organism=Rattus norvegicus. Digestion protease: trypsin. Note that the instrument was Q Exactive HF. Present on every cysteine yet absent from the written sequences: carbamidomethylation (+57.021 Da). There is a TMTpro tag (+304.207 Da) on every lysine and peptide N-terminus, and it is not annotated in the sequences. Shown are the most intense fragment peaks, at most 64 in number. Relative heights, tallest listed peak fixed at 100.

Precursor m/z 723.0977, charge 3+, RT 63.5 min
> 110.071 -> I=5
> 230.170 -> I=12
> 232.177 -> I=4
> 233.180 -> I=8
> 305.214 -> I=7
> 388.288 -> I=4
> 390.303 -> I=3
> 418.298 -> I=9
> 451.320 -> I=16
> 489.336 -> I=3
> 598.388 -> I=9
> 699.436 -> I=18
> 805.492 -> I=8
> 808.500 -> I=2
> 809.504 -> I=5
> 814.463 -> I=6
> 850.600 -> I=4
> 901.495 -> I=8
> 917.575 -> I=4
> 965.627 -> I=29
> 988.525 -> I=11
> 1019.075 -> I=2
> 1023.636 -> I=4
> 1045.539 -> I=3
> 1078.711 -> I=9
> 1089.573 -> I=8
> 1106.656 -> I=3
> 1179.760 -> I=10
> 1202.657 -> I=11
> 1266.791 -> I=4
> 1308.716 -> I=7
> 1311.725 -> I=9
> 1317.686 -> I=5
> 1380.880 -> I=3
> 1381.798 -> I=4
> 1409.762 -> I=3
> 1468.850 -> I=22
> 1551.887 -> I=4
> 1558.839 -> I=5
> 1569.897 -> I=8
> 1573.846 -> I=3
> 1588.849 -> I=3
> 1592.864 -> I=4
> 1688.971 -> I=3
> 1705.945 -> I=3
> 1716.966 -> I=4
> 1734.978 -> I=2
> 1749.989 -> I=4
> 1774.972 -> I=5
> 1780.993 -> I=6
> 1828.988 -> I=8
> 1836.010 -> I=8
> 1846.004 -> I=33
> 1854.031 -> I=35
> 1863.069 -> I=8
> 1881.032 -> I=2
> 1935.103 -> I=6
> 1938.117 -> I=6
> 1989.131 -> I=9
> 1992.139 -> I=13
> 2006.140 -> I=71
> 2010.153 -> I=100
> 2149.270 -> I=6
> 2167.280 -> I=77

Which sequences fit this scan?
LKDLTSSDTFK
Confidence in the match: 99%

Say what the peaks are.
* 305.214 = cleaved tag
* 390.303 = a1+
* 418.298 = b1+
* 451.320 = y1+
* 598.388 = y2+
* 699.436 = y3+
* 814.463 = y4+
* 850.600 = b2+
* 901.495 = y5+
* 965.627 = b3+
* 988.525 = y6+
* 1078.711 = b4+
* 1089.573 = y7+
* 1179.760 = b5+
* 1202.657 = y8+
* 1266.791 = b6+
* 1317.686 = y9+
* 1468.850 = b8+
* 1551.887 = b9-H2O+
* 1569.897 = b9+
* 1688.971 = a10+
* 1716.966 = b10+
* 1749.989 = y10+
* 2167.280 = parent+

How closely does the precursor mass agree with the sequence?
Using the theoretical m/z of 723.0979, one obtains an error of -0.2 ppm.

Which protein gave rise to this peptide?
Ryanodine receptor 2 (Ryr2, B0LPN4), residues 4011 to 4021; the same sequence is also encoded elsewhere (other genes: 3).

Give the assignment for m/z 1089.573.
Peak at m/z 1089.573, assigned y7+: the last 7 residues (TSSDTFK), charge 1+.